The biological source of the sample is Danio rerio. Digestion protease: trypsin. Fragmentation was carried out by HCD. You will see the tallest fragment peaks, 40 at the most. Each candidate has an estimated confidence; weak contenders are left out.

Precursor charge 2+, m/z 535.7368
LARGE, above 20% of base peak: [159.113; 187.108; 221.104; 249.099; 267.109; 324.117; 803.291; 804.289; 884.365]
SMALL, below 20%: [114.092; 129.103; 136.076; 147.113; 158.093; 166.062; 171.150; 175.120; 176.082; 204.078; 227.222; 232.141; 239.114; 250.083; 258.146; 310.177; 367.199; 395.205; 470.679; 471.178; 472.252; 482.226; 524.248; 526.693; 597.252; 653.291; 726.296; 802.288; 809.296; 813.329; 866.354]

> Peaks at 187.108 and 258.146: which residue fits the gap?
The gap equals 71.038 and corresponds to alanine (A), which has a residue mass of 71.037.

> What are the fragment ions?
159.11 is a2 | 884.37 is y8 | 187.11 is b2 | 813.33 is y7 | 367.20 is y3 | 129.10 is y1-H2O | 482.23 is y4 | 136.08 is imm Y | 147.11 is y1 | 597.25 is y5 | 726.30 is y6 | 866.35 is y8-H2O | 258.15 is b3 | 310.18 is y2

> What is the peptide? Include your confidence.
SVASEDDGYK, probability 0.99

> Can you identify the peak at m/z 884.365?
The signal at m/z 884.365 is annotated y8: the last 8 residues (ASEDDGYK), charge 1+.

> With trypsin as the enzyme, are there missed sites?
The peptide contains none.